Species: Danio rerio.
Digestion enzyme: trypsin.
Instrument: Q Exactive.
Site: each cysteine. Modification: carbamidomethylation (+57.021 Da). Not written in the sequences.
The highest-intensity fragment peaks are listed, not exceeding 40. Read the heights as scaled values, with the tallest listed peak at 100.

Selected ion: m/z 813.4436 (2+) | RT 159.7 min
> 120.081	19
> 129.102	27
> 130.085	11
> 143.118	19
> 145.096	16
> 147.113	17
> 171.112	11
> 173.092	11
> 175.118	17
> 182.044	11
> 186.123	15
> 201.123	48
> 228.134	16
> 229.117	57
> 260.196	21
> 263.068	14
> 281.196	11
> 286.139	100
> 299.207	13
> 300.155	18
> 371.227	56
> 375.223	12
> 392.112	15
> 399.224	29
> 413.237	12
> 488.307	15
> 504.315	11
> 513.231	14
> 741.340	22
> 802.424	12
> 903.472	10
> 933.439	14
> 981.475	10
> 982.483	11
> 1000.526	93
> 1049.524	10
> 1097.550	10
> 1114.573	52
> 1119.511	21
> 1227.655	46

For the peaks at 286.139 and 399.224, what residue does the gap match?
Observed 113.085, residue mass 113.084, matched to leucine or isoleucine (L/I).

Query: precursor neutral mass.
First m/z − 1.00728, then × 2: 1624.873 Da.

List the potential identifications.
VEGIINPTNAEIDLK 99%

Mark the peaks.
129.102: y(1)-H2O, 130.085: y(1)-NH3, 143.118: internal GI-CO, 147.113: y(1), 171.112: internal GI, 201.123: a(2), 228.134: internal IN, 229.117: b(2), 260.196: y(2), 286.139: b(3), 300.155: internal EGI, 371.227: a(4), 375.223: y(3), 399.224: b(4), 413.237: internal EGII, 488.307: y(4), 513.231: internal PTNAE, 802.424: y(7), 903.472: y(8), 1000.526: y(9), 1097.550: y(10)-NH3, 1114.573: y(10), 1227.655: y(11)

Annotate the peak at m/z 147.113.
m/z 147.113 represents y(1), namely the last residue (K), charge 1+.

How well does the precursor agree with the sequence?
By calculation the m/z is 813.4409, which means an error of +3.3 ppm.

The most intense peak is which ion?
The signal at m/z 286.139 corresponds to b(3), namely the first 3 residues (VEG), charge 1+.

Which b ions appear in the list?
b2, b3 and b4.